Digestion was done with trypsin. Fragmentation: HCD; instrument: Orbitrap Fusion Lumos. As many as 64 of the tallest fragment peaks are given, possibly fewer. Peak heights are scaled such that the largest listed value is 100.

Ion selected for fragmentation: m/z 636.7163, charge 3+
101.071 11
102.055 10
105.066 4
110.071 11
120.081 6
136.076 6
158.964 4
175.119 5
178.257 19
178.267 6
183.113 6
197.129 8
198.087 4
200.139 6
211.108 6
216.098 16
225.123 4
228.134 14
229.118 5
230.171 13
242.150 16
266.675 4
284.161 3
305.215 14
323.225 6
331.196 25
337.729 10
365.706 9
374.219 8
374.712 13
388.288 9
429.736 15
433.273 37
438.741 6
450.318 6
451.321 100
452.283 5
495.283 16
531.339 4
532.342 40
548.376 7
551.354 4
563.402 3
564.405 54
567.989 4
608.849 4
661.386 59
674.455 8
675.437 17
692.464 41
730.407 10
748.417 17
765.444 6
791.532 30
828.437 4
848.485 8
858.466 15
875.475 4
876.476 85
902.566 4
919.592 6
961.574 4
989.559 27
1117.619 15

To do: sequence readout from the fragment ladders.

Precursor: m/z 636.7163; charge: 3+; neutral mass: 1907.127 Da.

From the C-terminus, the y series, with water plus one proton (19.018) as its origin:
y1 451.321: +432.303 = K(+304.21)
y2 564.405: +113.084 = L/I
y3 692.464: +128.059 = Q
y4 791.532: +99.068 = V
y5 919.592: +128.060 = Q
The whole peptide (MH+) lies 988.54 above the last y ion, matching residues left unassigned

b series from the N-terminal end, starting value H+ (1.007):
b1 433.273: +432.266 = Q with the terminal +304.21
b2 532.342: +99.069 = V
b3 661.386: +129.044 = E
b4 748.417: +87.031 = S
b5 876.476: +128.059 = Q
b6 989.559: +113.083 = L/I
b7 1117.619: +128.060 = Q

Assigned peptide [TMTpro]-QVESQLQVQLK[TMTpro], theoretical mass 1907.134 Da. Caveat: nothing in these steps tells L from I.

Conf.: 90%
Identified fragments: y1 (451.32), b5 (876.48), b3 (661.39), y2 (564.41), y3 (692.46), b2 (532.34), b1 (433.27), y4 (791.53), b6 (989.56), y3-NH3 (675.44), b4 (748.42), SQ internal (216.10), QL internal (242.15), b7 (1117.62), b5-H2O (858.47), cleaved tag (305.22), QV internal (228.13), immonium Q (101.07), b4-H2O (730.41), immonium E (102.06), a5 (848.49), y3-H2O (674.46), VE-H2O internal (211.11), y5 (919.59), QV-CO internal (200.14), VE internal (229.12), SQ-H2O internal (198.09), y5-NH3 (902.57)